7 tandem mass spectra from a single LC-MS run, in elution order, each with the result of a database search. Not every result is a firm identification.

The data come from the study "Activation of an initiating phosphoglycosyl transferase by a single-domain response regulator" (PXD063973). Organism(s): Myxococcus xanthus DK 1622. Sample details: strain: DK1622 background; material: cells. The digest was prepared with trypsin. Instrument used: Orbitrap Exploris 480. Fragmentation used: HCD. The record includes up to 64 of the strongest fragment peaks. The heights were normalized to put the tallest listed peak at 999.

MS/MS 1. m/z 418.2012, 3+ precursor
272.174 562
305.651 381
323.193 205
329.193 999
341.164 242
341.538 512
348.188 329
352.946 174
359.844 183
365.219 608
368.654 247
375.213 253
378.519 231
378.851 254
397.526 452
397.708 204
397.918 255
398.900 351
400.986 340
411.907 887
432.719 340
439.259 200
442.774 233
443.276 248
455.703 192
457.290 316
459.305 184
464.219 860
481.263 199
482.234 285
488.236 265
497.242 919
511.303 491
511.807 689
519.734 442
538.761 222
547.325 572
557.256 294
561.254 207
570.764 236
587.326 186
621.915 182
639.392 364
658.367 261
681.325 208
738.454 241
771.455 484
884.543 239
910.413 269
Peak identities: nothing assigned
Assignment: unidentified

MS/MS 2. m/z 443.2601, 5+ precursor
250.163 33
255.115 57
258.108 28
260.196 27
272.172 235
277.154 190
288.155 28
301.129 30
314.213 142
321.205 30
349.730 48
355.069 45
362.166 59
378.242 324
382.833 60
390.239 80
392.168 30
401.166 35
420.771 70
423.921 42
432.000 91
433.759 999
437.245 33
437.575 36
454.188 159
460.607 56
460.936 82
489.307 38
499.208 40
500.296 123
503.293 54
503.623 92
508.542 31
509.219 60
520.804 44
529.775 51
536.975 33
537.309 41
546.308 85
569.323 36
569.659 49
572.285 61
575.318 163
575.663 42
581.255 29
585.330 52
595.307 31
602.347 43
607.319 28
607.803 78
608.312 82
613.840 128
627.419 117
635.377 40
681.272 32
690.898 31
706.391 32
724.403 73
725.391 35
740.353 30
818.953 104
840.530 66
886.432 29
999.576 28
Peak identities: y5^2 288.16; y9 999.58; y9^2 500.30; y12^2 +AAK 635.38; y12^3 423.92; b2 +IY 277.15; b3 +I 390.24; b4 +V 489.31; y13-NH3^2 690.90
Assignment: IYIVPTQQAAKPAKKPETTK (90%)
Matched intensity: 12%; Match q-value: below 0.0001; Organism: Myxococcus xanthus; Order not fixed by the main ion series: I1-Y2, P5-Q8, A9-K11, P12-K15, P16-K20

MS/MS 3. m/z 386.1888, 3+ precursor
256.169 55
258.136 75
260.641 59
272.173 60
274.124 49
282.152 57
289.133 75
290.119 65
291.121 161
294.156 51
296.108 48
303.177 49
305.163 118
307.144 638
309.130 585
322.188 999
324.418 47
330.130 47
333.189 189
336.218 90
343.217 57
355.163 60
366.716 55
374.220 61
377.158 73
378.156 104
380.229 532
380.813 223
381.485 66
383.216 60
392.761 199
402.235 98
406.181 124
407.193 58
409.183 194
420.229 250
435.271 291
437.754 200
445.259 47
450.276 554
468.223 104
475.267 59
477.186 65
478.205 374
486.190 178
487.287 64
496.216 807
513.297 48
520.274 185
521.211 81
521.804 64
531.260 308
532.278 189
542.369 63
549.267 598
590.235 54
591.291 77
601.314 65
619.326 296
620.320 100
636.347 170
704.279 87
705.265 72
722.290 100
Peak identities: y2 +FR 322.19; y3 +I 435.27; y5 +SN 636.35; b3 +GHN 309.13; b4 +P 406.18; b5 +D 521.21; b7 +SN 722.29; y2-NH3 305.16; y5-NH3 619.33; b3-H2O 291.12; b6-H2O 590.24; b6-NH3^2 296.11; b7-H2O 704.28; b7-NH3 705.27; b8-H2O^2 409.18
Assignment: GHNPDSNIFR (99%)
Matched intensity: 31%; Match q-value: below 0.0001; Organism: Myxococcus xanthus; Order not fixed by the main ion series: G1-N3, S6-N7, F9-R10

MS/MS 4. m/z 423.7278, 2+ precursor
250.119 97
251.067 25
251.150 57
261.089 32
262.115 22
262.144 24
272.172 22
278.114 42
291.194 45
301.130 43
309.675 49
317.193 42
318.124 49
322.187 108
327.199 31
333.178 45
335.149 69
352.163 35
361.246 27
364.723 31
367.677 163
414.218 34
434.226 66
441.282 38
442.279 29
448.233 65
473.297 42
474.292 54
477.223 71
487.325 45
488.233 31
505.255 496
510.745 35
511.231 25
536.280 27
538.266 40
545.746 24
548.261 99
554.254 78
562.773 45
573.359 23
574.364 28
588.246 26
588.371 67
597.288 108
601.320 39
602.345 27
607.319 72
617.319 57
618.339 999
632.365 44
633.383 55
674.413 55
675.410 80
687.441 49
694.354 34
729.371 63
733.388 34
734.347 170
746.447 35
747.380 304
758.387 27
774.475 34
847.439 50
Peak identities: y2 +C(+57.02)R 335.15; y3 +L 448.23; y4 +G 505.26; y5 +L 618.34; y5^2 309.68; y6 +E 747.38; y2-NH3 318.12; y4-NH3 488.23; y6-H2O 729.37
Assignment: VELGLC(+57.02)R (95%)
Matched intensity: 44%; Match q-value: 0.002; Organism: Myxococcus xanthus; Order not fixed by the main ion series: C6-R7
Probably mixed in: FNYLHYTADK, 3+, precursor 424.54. Ions: y3 333.18; y4 434.23; b4 538.27; y5 597.29; y6 734.35

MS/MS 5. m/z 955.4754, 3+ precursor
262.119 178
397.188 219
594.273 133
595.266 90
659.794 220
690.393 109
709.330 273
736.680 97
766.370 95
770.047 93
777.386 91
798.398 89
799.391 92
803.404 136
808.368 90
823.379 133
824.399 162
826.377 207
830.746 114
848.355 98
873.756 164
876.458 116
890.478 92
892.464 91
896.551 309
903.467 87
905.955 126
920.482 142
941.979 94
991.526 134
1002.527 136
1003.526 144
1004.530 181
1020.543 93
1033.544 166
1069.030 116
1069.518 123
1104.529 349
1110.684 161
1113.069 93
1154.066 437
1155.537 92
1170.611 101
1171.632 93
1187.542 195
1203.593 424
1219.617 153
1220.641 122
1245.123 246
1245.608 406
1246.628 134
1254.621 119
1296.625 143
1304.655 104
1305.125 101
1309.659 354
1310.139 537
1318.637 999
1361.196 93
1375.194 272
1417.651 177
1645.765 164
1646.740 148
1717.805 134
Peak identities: nothing assigned
Assignment: not identified

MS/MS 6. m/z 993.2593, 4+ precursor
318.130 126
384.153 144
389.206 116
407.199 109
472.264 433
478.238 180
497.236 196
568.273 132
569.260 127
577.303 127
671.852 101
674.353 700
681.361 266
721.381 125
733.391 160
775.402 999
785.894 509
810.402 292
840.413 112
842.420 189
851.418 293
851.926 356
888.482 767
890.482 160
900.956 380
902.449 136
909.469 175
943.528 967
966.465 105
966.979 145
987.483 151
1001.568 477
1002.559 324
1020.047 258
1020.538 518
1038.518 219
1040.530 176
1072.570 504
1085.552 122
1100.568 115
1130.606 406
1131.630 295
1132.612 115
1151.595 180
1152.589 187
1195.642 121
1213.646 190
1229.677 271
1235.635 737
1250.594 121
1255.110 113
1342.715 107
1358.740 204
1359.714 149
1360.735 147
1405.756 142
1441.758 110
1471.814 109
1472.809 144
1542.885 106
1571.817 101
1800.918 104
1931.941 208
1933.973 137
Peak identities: y3 +MEK 407.20; y4 +A 478.24; y5 +V 577.30; y6 +P 674.35; y7 +T 775.40; y8 +I 888.48; y9 +L 1001.57; y10 +E 1130.61; y11 +V 1229.68; y12 +E 1358.74; y13 +I 1471.81; y19^2 1020.05; y20^2 +M 1085.55; y32^3 1151.60; b3 +TTD 318.13; b10 1002.56; b13^2 +PEN 671.85; b14 +V 1441.76; b14^2 721.38; b15^2 +E 785.89; b16^2 +M 851.42; b17 +V 1800.92; b17^2 900.96; b18 +M 1931.94; b18^2 966.47; b16-H2O^2 842.42; int(PGDN) 384.15; int(PGDNI) 497.24; int(PGDNIA) 568.27; int(PENVE) 569.26; b16^2+i 851.93; y13+i 1472.81
Assignment: TTDVTGSVKLPENVEMVMPGDNIAIEVELITPVAMEK (99%)
Matched intensity: 54%; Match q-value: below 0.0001; Order not fixed by the main ion series: T1-D3, V4-T5, G6-L10, P11-N13, P19-A24, M35-K37
Probably mixed in: LQTEPGDVFLLC(+57.02)SDGLYEPLGVEGLMK, 3+, precursor 994.16. Ions: y7 733.39; b8 840.41; y9 943.53; b9 987.48; y10 1072.57; b10 1100.57; b11 1213.65; y11 1235.64

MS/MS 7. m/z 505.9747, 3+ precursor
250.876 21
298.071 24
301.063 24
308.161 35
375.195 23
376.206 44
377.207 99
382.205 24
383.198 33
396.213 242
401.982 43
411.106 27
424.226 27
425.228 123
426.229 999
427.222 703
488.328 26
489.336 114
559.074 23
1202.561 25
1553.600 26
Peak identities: nothing assigned
Assignment: unassigned